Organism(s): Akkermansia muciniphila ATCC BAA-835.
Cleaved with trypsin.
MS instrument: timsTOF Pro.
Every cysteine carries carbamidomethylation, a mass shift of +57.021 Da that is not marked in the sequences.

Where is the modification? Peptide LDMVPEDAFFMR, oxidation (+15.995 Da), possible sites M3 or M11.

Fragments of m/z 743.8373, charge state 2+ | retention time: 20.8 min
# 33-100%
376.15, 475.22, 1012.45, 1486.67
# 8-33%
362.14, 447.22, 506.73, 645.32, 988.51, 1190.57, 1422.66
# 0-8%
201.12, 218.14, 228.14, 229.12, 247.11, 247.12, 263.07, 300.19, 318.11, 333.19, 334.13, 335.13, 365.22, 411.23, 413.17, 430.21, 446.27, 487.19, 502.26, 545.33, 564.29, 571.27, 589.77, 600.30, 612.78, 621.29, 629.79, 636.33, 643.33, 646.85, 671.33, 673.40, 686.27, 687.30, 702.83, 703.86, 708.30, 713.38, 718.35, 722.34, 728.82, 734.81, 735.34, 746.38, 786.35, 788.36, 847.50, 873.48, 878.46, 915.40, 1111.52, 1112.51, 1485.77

The site is M3, that is, LDM(ox)VPEDAFFMR. Supporting ion data: b3 at 376.15, b4 at 475.22 and y8 at 1012.45. Fit: M3, not M11.

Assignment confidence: 0.99
Fragment annotation:
mz,ion
201.12,a2
229.12,b2
263.07,int(DM(ox))
362.14,int(DM(ox)V)
376.15,b3
411.23,b4-CH4SO
413.17,int(PEDA)
447.22,a4
475.22,b4
506.73,y8^2
600.30,y4
629.79,y10^2
671.33,y5
687.30,y11^2
735.34,parent-NH3^2
786.35,y6
915.40,y7
1012.45,y8
1111.52,y9
1486.67,parent